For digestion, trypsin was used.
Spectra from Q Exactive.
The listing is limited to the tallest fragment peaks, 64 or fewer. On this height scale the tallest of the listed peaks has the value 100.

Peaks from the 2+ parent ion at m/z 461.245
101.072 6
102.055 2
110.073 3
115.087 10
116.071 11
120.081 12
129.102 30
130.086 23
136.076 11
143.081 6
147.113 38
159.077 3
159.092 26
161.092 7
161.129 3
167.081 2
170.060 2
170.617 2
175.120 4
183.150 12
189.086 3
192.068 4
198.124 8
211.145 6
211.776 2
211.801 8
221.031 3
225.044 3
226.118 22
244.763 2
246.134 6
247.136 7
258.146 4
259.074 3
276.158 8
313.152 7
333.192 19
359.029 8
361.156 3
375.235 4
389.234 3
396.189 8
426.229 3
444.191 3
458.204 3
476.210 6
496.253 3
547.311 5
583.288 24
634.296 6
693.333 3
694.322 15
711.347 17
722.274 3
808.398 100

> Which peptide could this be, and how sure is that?
LPQSYWK
Estimated confidence: 99%
Also possible: none close

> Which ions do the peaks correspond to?
147.113: y1
333.192: y2
496.253: y3
583.288: y4
711.347: y5
808.398: y6
211.145: b2
129.102: y1-H2O
130.086: y1-NH3
693.333: y5-H2O
694.322: y5-NH3
396.189: y6-NH3++
183.150: a2
198.124: internal PQ-CO
226.118: internal PQ
313.152: internal PQS
101.072: imm(Q)
136.076: imm(Y)
159.092: imm(W)